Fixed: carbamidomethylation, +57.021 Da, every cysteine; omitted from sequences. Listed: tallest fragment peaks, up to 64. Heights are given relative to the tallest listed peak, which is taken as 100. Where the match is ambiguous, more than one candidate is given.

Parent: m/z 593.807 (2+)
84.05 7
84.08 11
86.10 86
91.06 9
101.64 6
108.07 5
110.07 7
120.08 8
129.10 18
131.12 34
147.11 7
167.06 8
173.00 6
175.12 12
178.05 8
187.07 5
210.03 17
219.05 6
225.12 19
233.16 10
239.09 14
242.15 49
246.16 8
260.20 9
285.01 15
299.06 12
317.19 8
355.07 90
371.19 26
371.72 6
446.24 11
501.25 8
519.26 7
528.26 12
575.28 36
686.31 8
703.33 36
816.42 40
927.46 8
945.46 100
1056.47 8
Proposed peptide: LQELQEEAAR
Match confidence: firm, 99%
Close rivals: n/a
Share of listed intensity explained: 58%
Cleavages seen: 8 of 9
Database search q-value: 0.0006
Precursor neutral mass: 1185.599 Da
Order not shown by the fragments: L1-Q2
Matched peaks:
imm. E-H2O 84.05
imm. L/I 86.10
y1 175.12
b2-NH3 225.12
b2 242.15
y2 246.16
y3 317.19
b3 371.19
y4 446.24
y9-H2O^2 528.26
y5 575.28
y6-NH3 686.31
y6 703.33
y7 816.42
y8-H2O 927.46
y8 945.46

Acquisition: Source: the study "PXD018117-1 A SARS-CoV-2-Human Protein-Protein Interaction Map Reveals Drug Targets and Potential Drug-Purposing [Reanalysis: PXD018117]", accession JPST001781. Proteins were digested with trypsin. Instrument of acquisition: Q Exactive Plus.